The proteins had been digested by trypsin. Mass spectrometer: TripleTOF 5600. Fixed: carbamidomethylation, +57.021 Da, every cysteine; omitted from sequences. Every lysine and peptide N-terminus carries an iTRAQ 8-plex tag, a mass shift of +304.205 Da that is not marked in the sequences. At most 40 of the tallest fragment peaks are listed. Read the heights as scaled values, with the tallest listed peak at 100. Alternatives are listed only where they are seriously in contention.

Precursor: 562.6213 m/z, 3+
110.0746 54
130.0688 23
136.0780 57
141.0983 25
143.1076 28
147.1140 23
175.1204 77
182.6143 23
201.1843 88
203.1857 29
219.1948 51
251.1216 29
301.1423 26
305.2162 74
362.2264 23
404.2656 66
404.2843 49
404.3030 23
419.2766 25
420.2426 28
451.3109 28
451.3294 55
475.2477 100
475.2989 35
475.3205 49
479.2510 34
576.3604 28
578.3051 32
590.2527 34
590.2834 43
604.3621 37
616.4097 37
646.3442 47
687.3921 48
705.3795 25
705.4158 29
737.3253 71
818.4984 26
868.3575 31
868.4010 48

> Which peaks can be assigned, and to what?
175.1204 (y1 +R), 475.2477 (y3 +YH), 590.2834 (y4 +D), 404.2843 (b1 +V), 475.3205 (b2 +A), 604.3621 (b3 +E), 705.4158 (b4 +T), 818.4984 (b5 +L), 687.3921 (b4-18), 576.3604 (a3), 110.0746 (imm. H), 136.0780 (imm. Y), 305.2162 (whole tag)

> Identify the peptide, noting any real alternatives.
VAETLMFDYHR
Reliability: 99%

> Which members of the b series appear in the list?
b1, b2, b3, b4 and b5.